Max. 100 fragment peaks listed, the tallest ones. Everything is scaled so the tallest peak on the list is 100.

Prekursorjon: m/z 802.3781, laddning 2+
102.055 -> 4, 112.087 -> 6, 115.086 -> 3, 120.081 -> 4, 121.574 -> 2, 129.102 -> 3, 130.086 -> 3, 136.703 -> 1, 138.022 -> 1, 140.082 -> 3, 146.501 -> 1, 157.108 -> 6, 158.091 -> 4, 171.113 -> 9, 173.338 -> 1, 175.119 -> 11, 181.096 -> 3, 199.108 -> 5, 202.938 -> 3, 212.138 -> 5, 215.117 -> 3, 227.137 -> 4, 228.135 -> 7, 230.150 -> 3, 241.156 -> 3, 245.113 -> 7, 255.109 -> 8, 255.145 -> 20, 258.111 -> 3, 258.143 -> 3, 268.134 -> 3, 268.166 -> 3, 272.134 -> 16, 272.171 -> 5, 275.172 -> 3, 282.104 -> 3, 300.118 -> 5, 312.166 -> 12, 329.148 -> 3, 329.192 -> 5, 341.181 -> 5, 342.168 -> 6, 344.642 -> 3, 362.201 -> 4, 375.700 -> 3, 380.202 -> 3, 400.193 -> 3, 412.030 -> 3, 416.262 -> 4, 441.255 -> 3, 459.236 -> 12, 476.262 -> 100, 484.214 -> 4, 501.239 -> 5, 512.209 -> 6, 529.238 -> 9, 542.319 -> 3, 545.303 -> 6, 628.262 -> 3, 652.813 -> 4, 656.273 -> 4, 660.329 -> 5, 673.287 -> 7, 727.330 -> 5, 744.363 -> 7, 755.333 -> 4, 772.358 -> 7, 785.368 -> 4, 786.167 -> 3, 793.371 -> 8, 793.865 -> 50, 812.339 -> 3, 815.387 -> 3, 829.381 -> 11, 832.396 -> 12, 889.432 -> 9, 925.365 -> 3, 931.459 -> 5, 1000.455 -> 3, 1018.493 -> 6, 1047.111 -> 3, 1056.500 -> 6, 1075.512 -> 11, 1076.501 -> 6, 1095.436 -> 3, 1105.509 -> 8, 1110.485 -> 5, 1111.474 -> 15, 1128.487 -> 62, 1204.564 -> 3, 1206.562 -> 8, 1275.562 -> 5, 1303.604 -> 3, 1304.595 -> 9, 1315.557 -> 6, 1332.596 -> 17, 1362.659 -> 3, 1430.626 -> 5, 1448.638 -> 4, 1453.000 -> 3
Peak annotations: 102.055 Imm-E | 112.087 Imm-R-NH3 | 120.081 Imm-F | 157.108 y1-H2O | 158.091 y1-NH3 | 175.119 y1 | 255.109 b2-NH3 | 255.145 y2-NH3 | 272.134 b2 | 272.171 y2 | 300.118 internal PSD | 312.166 y3-NH3 | 329.192 y3 | 341.181 internal SVGP | 400.193 b3 | 459.236 y4-NH3 | 476.262 y4 | 501.239 y10-NH3++ | 512.209 b4-NH3 | 529.238 b4 | 673.287 b6 | 744.363 a7 | 755.333 b7-NH3 | 772.358 b7 | 793.371 prec-H2O++ | 793.865 prec-NH3++ | 829.381 b8 | 832.396 y8 | 931.459 y9 | 1018.493 y10 | 1075.512 y11 | 1110.485 b11-H2O | 1111.474 b11-NH3 | 1128.487 b11 | 1204.564 y12 | 1275.562 b12 | 1315.557 b13-NH3 | 1332.596 b13 | 1430.626 y14-NH3
Interpretation: RDQEGSVGPSDFGPR, near certain
Elemental formula: C66H102N22O25
Precursor error: +1.9 ppm
Precursor neutral mass: 1602.742 Da
Order not fixed by the main ion series: R1-D2, P9-D11

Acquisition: Experimental condition: run type: standard. Tandem mass spectra were obtained by HCD. Material: synthetic peptides.